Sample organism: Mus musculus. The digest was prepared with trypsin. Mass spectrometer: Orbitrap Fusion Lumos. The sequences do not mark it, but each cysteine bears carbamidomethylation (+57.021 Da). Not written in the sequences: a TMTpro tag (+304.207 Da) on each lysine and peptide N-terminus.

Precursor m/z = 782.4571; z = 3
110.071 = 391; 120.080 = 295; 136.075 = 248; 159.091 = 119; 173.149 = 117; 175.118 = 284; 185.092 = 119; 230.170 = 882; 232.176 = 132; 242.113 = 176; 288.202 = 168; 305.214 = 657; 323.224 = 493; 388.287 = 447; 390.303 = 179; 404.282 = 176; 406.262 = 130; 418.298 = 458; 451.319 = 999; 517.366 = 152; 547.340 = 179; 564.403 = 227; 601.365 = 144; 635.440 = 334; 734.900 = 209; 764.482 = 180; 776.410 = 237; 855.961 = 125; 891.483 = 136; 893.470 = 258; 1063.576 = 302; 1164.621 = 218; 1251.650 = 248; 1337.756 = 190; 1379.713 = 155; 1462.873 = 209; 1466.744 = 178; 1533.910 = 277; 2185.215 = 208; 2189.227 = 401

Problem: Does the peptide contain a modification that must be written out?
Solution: Negative.

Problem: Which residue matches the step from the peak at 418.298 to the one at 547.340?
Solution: Here the gap is 129.042, a match for glutamate (E) with its residue mass of 129.043.

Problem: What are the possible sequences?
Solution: LENDKEMLEALK (99%)

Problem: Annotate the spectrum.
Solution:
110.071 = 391 ?; 120.080 = 295 ?; 136.075 = 248 ?; 159.091 = 119 ?; 173.149 = 117 ?; 175.118 = 284 ?; 185.092 = 119 ?; 230.170 = 882 ?; 232.176 = 132 ?; 242.113 = 176 ?; 288.202 = 168 ?; 305.214 = 657 tag ion; 323.224 = 493 ?; 388.287 = 447 ?; 390.303 = 179 a1; 404.282 = 176 ?; 406.262 = 130 ?; 418.298 = 458 b1; 451.319 = 999 y1; 517.366 = 152 ?; 547.340 = 179 b2; 564.403 = 227 y2; 601.365 = 144 ?; 635.440 = 334 y3; 734.900 = 209 b7^2; 764.482 = 180 y4; 776.410 = 237 b4; 855.961 = 125 b9^2; 891.483 = 136 b10^2; 893.470 = 258 ?; 1063.576 = 302 ?; 1164.621 = 218 ?; 1251.650 = 248 ?; 1337.756 = 190 b6; 1379.713 = 155 ?; 1462.873 = 209 ?; 1466.744 = 178 ?; 1533.910 = 277 ?; 2185.215 = 208 ?; 2189.227 = 401 ?

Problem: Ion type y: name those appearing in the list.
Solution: y1, y2, y3 and y4.

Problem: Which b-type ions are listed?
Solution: b1, b2, b4, b6, b7, b9 and b10.

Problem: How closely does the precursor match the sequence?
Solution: m/z calculated: 782.4571. Resulting error: 0.0 ppm.

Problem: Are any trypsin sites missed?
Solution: Count: 1. Location: after K5.